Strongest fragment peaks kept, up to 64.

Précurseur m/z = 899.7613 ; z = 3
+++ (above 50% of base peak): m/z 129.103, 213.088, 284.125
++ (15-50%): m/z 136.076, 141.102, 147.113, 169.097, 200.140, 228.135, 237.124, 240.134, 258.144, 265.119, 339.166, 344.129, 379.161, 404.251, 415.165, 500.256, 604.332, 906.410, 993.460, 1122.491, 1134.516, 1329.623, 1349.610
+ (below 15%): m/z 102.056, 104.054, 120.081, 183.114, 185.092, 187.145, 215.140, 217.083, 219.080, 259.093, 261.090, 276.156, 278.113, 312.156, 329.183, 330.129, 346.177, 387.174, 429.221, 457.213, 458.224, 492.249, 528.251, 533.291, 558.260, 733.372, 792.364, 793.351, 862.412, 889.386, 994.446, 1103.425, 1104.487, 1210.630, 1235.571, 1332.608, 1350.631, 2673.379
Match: APDMITYNIDTINIEMEEAEKEK (99%)
Molecular formula: C115H185N27O43S2; Monoisotopic mass: 2696.2561 Da; Error: +2.2 ppm; Explained intensity: 86%; Bonds covered: 18 of 22; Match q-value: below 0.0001; Protein match: Lipoprotein (HMPREF9195_00144, A0AA87TG13); Residues: 430-452; Measured neutral mass: 2696.262 Da; Residues whose order the peaks leave open: A1-P2, T6-Y7, I9-D10, N13-I14
Annotated peaks: b3 (284.125), internal-PD (213.088), y1-H2O (129.103), y9 (1122.491), internal-NI-CO (200.140), a2 (141.102), internal-PDM (344.129), internal-NI (228.135), Y immonium (136.076), y8 (993.460), y3 (404.251), a5 (500.256), y5 (604.332), b4 (415.165), y11 (1349.610), y2-H2O (258.144), b2 (169.097), y1 (147.113), internal-TY-CO (237.124), b8 (906.410), internal-TY (265.119), b10 (1134.516), internal-TYN (379.161), internal-PDMI (457.213), a4 (387.174), internal-IT (215.140), b11 (1235.571), y2 (276.156), E immonium (102.056), y6 (733.372), internal-PD-CO (185.092), y11-NH3 (1332.608), y9-H2O (1104.487), internal-EM (261.090), y7 (862.412), internal-IT-CO (187.145), y4 (533.291), b7 (792.364), internal-YN (278.113), b5 (528.251), internal-EEA (330.129), b8-NH3 (889.386), internal-EE (259.093), internal-PDMIT (558.260), internal-EAEK (458.224), internal-DT (217.083), M immonium (104.054), internal-ITYN (492.249), internal-TIN (329.183)

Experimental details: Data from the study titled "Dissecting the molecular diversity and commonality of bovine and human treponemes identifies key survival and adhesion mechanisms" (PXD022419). Conditions of this sample: material: cell pellet. Proteins were subjected to digestion with trypsin. MS used: Q Exactive.